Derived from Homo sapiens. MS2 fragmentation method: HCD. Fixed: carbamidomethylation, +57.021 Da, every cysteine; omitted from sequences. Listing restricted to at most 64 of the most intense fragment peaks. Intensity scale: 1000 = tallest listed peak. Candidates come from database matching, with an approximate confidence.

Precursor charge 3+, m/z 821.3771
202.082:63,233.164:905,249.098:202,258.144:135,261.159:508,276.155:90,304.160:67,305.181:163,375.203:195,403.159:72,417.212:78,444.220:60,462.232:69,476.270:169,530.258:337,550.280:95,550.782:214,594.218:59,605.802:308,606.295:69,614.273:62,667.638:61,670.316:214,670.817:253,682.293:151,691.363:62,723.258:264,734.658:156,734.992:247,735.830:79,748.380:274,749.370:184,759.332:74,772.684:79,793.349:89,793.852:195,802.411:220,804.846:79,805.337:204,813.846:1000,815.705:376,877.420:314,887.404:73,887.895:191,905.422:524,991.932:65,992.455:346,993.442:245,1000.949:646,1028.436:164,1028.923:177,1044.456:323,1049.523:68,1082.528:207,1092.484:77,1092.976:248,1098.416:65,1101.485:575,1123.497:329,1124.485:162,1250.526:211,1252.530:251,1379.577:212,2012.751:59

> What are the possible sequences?
1. FLNSPEKEHQEMDEGSQSLEK (prob. 0.99)

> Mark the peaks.
m/z 202.08: internal-NS
m/z 233.16: a2
m/z 258.14: y2-H2O
m/z 261.16: b2
m/z 276.16: y2
m/z 375.20: b3
m/z 444.22: b4-H2O
m/z 462.23: b4
m/z 476.27: y4
m/z 605.80: b10^2+
m/z 670.32: b11^2+
m/z 670.82: b11^2+ 13C
m/z 682.29: y12-NH3^2+
m/z 691.36: y6
m/z 734.66: y19^3+
m/z 734.99: y19^3+ 13C
m/z 735.83: b12^2+
m/z 748.38: y7
m/z 759.33: y13^2+
m/z 793.35: b13^2+
m/z 815.71: parent-NH3^3+
m/z 877.42: y8
m/z 887.90: y15^2+
m/z 991.93: y17-H2O^2+
m/z 992.46: y9
m/z 1000.95: y17^2+
m/z 1028.44: b18-H2O^2+
m/z 1028.92: b18-NH3^2+
m/z 1044.46: y18^2+
m/z 1082.53: b9
m/z 1092.48: y19-H2O^2+
m/z 1092.98: y19-NH3^2+
m/z 1101.49: y19^2+
m/z 1123.50: y10
m/z 1252.53: y11